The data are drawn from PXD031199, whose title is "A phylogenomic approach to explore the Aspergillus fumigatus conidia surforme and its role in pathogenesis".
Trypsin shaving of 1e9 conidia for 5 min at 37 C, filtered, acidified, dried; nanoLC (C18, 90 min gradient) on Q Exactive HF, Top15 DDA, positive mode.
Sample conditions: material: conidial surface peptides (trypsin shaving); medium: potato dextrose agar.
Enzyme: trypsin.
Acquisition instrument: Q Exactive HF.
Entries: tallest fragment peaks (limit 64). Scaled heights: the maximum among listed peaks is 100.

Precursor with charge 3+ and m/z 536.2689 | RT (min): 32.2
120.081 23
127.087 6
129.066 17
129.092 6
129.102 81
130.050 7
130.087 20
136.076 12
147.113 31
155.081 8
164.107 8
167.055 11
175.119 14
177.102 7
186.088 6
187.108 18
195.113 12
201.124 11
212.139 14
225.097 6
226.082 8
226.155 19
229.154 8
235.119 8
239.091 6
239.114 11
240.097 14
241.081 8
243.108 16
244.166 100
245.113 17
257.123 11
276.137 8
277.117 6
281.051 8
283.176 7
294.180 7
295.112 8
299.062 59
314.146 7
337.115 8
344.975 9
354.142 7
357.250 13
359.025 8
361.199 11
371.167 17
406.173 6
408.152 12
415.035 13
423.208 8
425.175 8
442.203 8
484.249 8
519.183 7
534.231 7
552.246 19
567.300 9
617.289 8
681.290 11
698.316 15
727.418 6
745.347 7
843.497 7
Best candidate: KM[+15.9949]FEEQANQQIPK, 0.99
Formula: C69H111N19O23S
Bonds covered: 8 of 12
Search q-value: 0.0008
From protein: Hydrophobic surface binding protein A (NFIA_004090, A1DK14)
Protein positions: 135-147
Order taken from the database: K1-M2, Q6-A7, N8-Q10
Fragment annotation: 120.081 -> imm(F); 129.102 -> y1-H2O; 130.087 -> y1-NH3; 147.113 -> y1; 212.139 -> b2-CH4SO; 226.155 -> y2-H2O; 244.166 -> y2; 276.137 -> b2; 314.146 -> internal QAN; 357.250 -> y3; 371.167 -> internal NQQ; 423.208 -> b3; 442.203 -> internal QANQ; 484.249 -> internal NQQI; 534.231 -> b4-H2O; 552.246 -> b4; 617.289 -> b5-CH4SO; 681.290 -> b5; 727.418 -> y6; 745.347 -> b6-CH4SO